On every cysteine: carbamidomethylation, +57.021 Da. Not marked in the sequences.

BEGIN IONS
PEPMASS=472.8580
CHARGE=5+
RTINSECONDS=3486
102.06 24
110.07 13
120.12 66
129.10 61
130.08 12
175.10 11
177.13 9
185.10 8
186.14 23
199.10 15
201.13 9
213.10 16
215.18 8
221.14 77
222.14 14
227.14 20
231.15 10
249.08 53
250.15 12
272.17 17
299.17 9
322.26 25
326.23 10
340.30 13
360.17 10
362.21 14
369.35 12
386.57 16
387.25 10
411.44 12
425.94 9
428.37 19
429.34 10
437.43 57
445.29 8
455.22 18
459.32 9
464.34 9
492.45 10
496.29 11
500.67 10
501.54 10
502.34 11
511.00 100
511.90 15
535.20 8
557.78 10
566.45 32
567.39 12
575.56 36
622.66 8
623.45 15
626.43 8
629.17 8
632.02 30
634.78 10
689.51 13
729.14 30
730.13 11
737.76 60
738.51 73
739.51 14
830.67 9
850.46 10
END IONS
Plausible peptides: {"TFLPELGKPDIEFTESKRPR": "99%"}
Modifications: none
Mass error: +0.0 ppm
Matched intensity: 46%
Backbone bonds with an ion: 14 of 19
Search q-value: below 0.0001
From protein: Nuclear receptor corepressor 2 (Ncor2, Q9WU42)
Organism: Mus musculus
Measured neutral mass: 2359.254 Da
Residues the ladder does not order: T1-F2, E5-L6, T14-K17
Assignments:
120.12: imm F
175.10: y1
221.14: a2
231.15: b2-H2O
249.08: b2
272.17: y2
362.21: b3
428.37: y3
437.43: y7++
459.32: b4
492.45: b9++ or y12+++
511.00: y8++
535.20: y13+++
575.56: y9++
632.02: y10++
689.51: y11++
737.76: y12++
830.67: y14++

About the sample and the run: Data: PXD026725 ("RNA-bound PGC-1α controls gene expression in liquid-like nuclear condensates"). The sample was sourced from Mus musculus. The proteins had been digested by trypsin. Fragment m/z values are accurate only to about 0.5.